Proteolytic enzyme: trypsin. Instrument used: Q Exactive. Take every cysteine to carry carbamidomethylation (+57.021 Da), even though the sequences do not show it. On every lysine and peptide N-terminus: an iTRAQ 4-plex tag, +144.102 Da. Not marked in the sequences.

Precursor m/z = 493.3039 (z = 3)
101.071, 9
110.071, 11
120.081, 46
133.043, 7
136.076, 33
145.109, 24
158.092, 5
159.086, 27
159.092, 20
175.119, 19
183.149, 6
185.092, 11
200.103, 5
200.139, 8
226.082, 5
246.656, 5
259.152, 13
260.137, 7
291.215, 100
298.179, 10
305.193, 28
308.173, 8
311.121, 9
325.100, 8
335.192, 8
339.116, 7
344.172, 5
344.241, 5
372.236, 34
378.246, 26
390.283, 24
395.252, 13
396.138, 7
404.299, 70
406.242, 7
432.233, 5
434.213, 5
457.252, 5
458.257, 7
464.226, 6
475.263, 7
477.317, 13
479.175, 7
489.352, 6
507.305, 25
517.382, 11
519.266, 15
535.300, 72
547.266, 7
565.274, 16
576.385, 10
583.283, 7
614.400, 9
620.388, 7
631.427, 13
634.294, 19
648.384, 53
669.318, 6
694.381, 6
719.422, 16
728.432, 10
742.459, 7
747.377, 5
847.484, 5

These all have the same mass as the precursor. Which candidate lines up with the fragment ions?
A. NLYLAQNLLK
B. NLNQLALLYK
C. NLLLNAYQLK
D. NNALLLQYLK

A, peptide NLYLAQNLLK.

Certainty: firm
Fragment assignments: y1 at 291.215, y2 at 404.299, y3 at 517.382, y4 at 631.427, b1 at 259.152, b2 at 372.236, b3 at 535.300, b4 at 648.384, b5 at 719.422, b6 at 847.484, y4-NH3 at 614.400, y5-NH3 at 742.459, a2 at 344.241, a3 at 507.305, a4 at 620.388, AQ internal at 200.103, imm. Q at 101.071, imm. Y at 136.076, intact tag at 145.109